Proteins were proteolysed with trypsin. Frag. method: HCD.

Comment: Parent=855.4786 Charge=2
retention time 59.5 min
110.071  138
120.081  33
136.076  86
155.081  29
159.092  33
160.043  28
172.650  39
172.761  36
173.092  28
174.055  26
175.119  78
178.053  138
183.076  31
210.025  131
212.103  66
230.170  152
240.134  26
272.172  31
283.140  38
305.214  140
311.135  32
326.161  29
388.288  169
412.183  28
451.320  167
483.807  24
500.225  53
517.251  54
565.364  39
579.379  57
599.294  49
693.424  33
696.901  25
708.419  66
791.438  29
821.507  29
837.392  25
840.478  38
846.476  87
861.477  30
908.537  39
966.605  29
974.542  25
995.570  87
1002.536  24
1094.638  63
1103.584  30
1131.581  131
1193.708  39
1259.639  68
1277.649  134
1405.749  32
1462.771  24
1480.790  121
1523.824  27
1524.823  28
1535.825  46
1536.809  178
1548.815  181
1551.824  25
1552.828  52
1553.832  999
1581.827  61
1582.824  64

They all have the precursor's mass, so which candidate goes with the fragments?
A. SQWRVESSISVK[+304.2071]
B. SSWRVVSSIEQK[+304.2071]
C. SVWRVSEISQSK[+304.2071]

The answer is SSWRVVSSIEQK[+304.2071], option B.

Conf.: very strong, 99%
Annotation: 451.320: y(1)+ | 579.379: y(2)+ | 708.419: y(3)+ | 821.507: y(4)+ | 908.537: y(5)+ | 995.570: y(6)+ | 1094.638: y(7)+ | 1193.708: y(8)+ | 517.251: b(4)+ | 1002.536: b(9)+ | 1131.581: b(10)+ | 1259.639: b(11)+ | 500.225: b(4)-NH3+ | 599.294: b(5)-NH3+ | 974.542: a(9)+ | 1103.584: a(10)+ | 846.476: prec-H2O++ | 159.092: W immonium | 305.214: tag ion